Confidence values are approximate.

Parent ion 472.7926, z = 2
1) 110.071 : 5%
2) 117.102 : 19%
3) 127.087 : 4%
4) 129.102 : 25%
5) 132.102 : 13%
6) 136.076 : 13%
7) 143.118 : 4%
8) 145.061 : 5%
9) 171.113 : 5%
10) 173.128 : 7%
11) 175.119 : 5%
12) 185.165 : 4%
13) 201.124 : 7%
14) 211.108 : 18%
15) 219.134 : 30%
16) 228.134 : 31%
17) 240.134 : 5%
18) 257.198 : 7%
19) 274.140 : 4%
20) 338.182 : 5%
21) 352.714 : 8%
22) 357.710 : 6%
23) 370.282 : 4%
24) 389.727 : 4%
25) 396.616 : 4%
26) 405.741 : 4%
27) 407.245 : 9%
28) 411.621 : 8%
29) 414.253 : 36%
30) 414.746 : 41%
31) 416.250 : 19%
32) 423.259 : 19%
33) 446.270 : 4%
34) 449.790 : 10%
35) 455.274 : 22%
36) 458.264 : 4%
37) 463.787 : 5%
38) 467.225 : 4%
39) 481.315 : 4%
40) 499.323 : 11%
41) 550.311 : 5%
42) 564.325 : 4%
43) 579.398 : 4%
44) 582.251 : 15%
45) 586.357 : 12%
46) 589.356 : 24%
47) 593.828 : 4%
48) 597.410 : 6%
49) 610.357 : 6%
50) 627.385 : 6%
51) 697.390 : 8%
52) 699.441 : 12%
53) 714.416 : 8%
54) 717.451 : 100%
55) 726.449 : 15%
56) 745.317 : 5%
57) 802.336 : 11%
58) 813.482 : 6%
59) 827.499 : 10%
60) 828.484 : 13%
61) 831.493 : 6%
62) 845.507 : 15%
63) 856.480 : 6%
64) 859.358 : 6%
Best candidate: VQKKLESI, probability 99%
Mods: none
Formula: C42H77N11O13
Theoretical neutral mass: 943.5702 Da
Mass error: +0.4 ppm
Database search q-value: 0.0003
From protein: Probable ATP-dependent RNA helicase DDX10 (DDX10, Q13206)
Precursor neutral mass: 943.571 Da
Identified fragments:
1) 110.071 : 5% ?
2) 117.102 : 19% ?
3) 127.087 : 4% ?
4) 129.102 : 25% ?
5) 132.102 : 13% y1+
6) 136.076 : 13% ?
7) 143.118 : 4% ?
8) 145.061 : 5% ?
9) 171.113 : 5% ?
10) 173.128 : 7% ?
11) 175.119 : 5% ?
12) 185.165 : 4% ?
13) 201.124 : 7% y2-H2O+
14) 211.108 : 18% b2-NH3+
15) 219.134 : 30% y2+
16) 228.134 : 31% b2+
17) 240.134 : 5% ?
18) 257.198 : 7% internal KK
19) 274.140 : 4% ?
20) 338.182 : 5% ?
21) 352.714 : 8% ?
22) 357.710 : 6% ?
23) 370.282 : 4% internal KKL
24) 389.727 : 4% ?
25) 396.616 : 4% ?
26) 405.741 : 4% ?
27) 407.245 : 9% b7++
28) 411.621 : 8% ?
29) 414.253 : 36% y7-H2O++
30) 414.746 : 41% y7-NH3++
31) 416.250 : 19% ?
32) 423.259 : 19% y7++
33) 446.270 : 4% ?
34) 449.790 : 10% ?
35) 455.274 : 22% ?
36) 458.264 : 4% internal KLES
37) 463.787 : 5% precursor-H2O++
38) 467.225 : 4% ?
39) 481.315 : 4% ?
40) 499.323 : 11% internal KKLE
41) 550.311 : 5% ?
42) 564.325 : 4% ?
43) 579.398 : 4% b5-H2O+
44) 582.251 : 15% ?
45) 586.357 : 12% ?
46) 589.356 : 24% y5+
47) 593.828 : 4% ?
48) 597.410 : 6% b5+
49) 610.357 : 6% ?
50) 627.385 : 6% ?
51) 697.390 : 8% ?
52) 699.441 : 12% y6-H2O+
53) 714.416 : 8% ?
54) 717.451 : 100% y6+
55) 726.449 : 15% b6+
56) 745.317 : 5% ?
57) 802.336 : 11% ?
58) 813.482 : 6% b7+
59) 827.499 : 10% y7-H2O+
60) 828.484 : 13% y7-NH3+
61) 831.493 : 6% ?
62) 845.507 : 15% y7+
63) 856.480 : 6% ?
64) 859.358 : 6% ?

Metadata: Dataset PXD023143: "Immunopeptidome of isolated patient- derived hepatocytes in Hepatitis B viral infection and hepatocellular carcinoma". The material is from Homo sapiens. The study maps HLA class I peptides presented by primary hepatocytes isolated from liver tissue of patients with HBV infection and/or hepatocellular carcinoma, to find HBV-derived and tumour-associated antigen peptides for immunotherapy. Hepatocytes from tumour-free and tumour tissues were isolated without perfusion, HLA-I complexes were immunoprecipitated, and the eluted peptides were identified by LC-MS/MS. Conditions of this sample: extract: HLA-I bound peptides (immunoprecipitation). Which protease was used? None; the peptides were measured undigested. For these measurements the instrument was Orbitrap Fusion Lumos and fragmentation was done by HCD.